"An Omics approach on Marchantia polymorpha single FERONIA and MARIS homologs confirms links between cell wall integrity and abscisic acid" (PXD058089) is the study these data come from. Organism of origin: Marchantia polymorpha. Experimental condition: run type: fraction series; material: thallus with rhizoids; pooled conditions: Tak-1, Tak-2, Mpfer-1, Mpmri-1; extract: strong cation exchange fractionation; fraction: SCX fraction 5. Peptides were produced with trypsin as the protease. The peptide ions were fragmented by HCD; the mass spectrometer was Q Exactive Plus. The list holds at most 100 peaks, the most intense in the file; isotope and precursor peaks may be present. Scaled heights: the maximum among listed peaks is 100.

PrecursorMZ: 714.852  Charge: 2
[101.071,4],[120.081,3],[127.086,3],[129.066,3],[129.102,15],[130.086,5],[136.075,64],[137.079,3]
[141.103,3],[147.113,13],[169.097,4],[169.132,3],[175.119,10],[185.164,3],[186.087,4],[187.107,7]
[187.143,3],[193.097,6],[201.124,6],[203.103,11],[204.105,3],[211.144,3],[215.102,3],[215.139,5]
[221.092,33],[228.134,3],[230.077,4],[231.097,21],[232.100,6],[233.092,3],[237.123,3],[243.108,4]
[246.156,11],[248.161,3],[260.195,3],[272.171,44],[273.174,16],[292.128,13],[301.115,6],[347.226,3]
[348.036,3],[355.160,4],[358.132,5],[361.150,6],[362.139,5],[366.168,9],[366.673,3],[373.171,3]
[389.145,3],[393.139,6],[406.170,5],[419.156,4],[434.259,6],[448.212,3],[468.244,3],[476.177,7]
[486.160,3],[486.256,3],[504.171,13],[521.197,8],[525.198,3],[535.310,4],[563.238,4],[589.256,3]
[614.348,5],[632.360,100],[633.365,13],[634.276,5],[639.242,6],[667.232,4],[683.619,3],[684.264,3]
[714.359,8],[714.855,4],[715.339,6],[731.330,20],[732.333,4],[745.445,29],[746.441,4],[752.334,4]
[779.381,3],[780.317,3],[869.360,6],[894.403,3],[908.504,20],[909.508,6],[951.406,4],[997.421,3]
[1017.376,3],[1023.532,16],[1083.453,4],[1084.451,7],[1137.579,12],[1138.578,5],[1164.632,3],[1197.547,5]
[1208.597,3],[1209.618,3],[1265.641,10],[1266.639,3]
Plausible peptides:
1) YGANDYIPTSSIK (99%)
Formula: C64H97N15O22 | Calculated monoisotopic mass: 1427.6933 Da | Intensity explained: 60% | Cleavages seen: 12 of 12 | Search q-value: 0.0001 | Precursor neutral mass: 1427.689 Da | Residues whose order the peaks leave open: none
Assigned peaks:
* 147.113 = y1
* 260.195 = y2
* 347.226 = y3
* 434.259 = y4
* 535.310 = y5
* 632.360 = y6
* 745.445 = y7
* 908.504 = y8
* 1023.532 = y9
* 1137.579 = y10
* 1208.597 = y11
* 1265.641 = y12
* 221.092 = b2
* 292.128 = b3
* 406.170 = b4
* 521.197 = b5
* 684.264 = b6
* 894.403 = b8
* 129.102 = y1-18
* 130.086 = y1-17
* 614.348 = y6-18
* 389.145 = b4-17
* 504.171 = b5-17
* 667.232 = b6-17
* 780.317 = b7-17
* 193.097 = a2
* 714.855 = prec^2
* 101.071 = int(GA-28)
* 129.066 = int(GA)
* 186.087 = int(AN)
* 201.124 = int(SI)
* 211.144 = int(IP)
* 230.077 = int(ND)
* 243.108 = int(GAN)
* 301.115 = int(AND)
* 358.132 = int(GAND)
* 373.171 = int(PTSS)
* 393.139 = int(NDY)
* 486.256 = int(PTSSI)
* 136.075 = immonium Y
* 137.079 = immonium Y+i
* 633.365 = y6+i
* 746.441 = y7+i
* 909.508 = y8+i
* 1138.578 = y10+i
* 1266.639 = y12+i